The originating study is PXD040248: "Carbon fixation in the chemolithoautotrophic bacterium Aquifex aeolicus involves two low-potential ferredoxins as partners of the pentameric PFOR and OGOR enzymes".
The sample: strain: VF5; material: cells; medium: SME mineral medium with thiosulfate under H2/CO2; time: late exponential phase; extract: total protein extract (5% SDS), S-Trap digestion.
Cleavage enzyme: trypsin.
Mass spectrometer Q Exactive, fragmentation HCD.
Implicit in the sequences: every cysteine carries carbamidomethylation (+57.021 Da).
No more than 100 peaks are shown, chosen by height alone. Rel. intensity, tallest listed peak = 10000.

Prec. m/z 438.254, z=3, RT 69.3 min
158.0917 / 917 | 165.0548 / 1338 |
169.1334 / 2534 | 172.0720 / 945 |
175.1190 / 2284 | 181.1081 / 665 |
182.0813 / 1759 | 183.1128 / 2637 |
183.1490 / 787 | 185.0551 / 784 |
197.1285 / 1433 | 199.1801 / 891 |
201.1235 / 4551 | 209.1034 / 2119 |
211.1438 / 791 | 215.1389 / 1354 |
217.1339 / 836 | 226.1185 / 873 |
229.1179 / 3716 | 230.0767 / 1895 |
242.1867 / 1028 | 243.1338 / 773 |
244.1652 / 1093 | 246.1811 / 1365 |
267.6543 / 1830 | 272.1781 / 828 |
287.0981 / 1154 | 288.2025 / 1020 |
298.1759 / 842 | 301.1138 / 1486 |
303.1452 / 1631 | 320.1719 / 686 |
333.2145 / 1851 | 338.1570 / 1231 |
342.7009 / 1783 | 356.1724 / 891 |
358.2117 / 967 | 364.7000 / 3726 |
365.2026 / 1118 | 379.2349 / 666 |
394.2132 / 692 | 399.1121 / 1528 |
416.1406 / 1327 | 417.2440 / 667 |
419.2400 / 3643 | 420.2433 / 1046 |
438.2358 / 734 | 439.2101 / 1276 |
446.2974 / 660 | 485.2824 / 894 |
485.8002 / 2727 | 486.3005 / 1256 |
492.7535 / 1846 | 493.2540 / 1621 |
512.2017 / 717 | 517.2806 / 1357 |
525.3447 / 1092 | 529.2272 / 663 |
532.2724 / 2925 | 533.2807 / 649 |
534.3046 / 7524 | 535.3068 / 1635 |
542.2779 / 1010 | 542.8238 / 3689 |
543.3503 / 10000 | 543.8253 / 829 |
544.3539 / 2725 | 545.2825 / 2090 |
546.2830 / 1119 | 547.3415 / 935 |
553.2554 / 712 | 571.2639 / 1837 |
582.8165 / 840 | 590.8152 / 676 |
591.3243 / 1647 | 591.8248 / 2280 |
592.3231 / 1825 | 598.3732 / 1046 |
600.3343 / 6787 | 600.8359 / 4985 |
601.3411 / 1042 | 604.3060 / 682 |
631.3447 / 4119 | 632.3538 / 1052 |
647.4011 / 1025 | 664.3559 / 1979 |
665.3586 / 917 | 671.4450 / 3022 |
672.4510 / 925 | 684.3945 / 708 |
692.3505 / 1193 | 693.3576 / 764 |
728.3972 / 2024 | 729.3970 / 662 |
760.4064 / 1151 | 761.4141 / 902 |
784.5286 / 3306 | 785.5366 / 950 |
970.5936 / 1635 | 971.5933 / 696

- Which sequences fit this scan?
  LDNGELKPLSVK
Confidence: 99%

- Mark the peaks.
  543.3503,y_5
534.3046,y_10-NH3^2+
600.3343,y_11^2+
600.8359,y_11^2+ isotope
201.1235,a_2
229.1179,b_2
542.8238,y_10^2+
784.5286,y_7
671.4450,y_6
485.8002,y_9^2+
544.3539,y_5 isotope
591.8248,y_11-NH3^2+
333.2145,y_3
592.3231,y_11-NH3^2+ isotope
591.3243,y_11-H2O^2+
970.5936,y_9
301.1138,int(NGE)
246.1811,y_2
215.1389,y_4-NH3^2+
416.1406,int(DNGE)
486.3005,y_9^2+ isotope
287.0981,int(DNG)
525.3447,y_5-H2O
601.3411,y_11^2+ 2nd isotope
785.5366,y_7 isotope
672.4510,y_6 isotope
298.1759,int(PLS)
272.1781,y_5^2+
512.2017,b_5-NH3
971.5933,y_9 isotope
529.2272,b_5
446.2974,y_4

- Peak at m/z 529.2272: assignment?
  The peak at m/z 529.2272 comes from b_5, that is, the first 5 residues (LDNGE), charge 1+.

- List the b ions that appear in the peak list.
  b2 and b5.